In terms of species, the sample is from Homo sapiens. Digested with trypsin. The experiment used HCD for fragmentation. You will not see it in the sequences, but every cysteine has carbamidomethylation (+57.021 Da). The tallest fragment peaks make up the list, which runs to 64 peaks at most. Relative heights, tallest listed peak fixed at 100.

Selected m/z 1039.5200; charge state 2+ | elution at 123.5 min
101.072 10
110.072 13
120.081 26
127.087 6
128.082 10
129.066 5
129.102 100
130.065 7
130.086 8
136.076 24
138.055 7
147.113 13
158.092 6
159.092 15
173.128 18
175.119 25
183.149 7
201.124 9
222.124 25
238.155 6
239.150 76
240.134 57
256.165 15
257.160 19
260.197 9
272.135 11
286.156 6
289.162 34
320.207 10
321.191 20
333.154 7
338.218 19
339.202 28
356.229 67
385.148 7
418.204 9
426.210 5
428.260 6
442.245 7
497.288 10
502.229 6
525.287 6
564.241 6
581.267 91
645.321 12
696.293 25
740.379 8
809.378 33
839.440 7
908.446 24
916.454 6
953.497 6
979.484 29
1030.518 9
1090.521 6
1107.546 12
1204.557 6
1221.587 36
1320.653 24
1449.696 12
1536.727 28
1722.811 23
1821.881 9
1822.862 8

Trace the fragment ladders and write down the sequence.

The precursor m/z of 1039.5200 at charge 2+ translates to a neutral mass of 2077.025 Da.

y ladder, starting at 19.018 for water plus a proton, read from the C-terminus:
y1 175.119: +156.101 = R
y2 289.162: +114.043 = N
y3 418.204: +129.042 = E
y4 581.267: +163.063 = Y
y5 696.293: +115.026 = D
y6 809.378: +113.085 = L/I
y7 908.446: +99.068 = V
y8 979.484: +71.038 = A
y9 1107.546: +128.062 = Q
y10 1221.587: +114.041 = N
y11 1320.653: +99.066 = V
y12 1449.696: +129.043 = E
y13 1536.727: +87.031 = S
y14 1722.811: +186.084 = W
y15 1821.881: +99.070 = V
What is left from the last y ion to MH+: 256.15 = perhaps K + Q (order unknown)

Stepping through the b ions from the N-terminus, beginning from a proton (1.007):
b2 257.160: +256.153 = perhaps K + Q (order unknown)
b3 356.229: +99.069 = V

Putting the steps together: [256.153 Da]VWSEVNQAVLDYENR. This is not a full sequence. I and L are not distinguished.

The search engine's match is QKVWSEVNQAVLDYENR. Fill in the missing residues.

256.153 Da is QK, whose residues add up to 256.154.
Peptide mass: 2077.023 Da (calculated).

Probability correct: 0.99
Marked peaks: {"a(1)": 101.072, "Imm-Y": 136.076, "y(1)-NH3": 158.092, "Imm-W": 159.092, "y(1)": 175.119, "b(2)-H2O": 239.150, "b(2)-NH3": 240.134, "b(2)": 257.160, "y(2)-NH3": 272.135, "int(VW)": 286.156, "y(2)": 289.162, "b(3)-H2O": 338.218, "b(3)-NH3": 339.202, "b(3)": 356.229, "y(3)": 418.204, "int(VWSE)": 502.229, "b(4)-NH3": 525.287, "y(4)-NH3": 564.241, "y(4)": 581.267, "y(5)": 696.293, "b(6)-H2O": 740.379, "y(6)": 809.378, "b(7)-H2O": 839.440, "y(7)": 908.446, "y(8)": 979.484, "prec-H2O²⁺": 1030.518, "y(9)-NH3": 1090.521, "y(9)": 1107.546, "y(10)-NH3": 1204.557, "y(10)": 1221.587, "y(11)": 1320.653, "y(12)": 1449.696, "y(13)": 1536.727, "y(14)": 1722.811, "y(15)": 1821.881}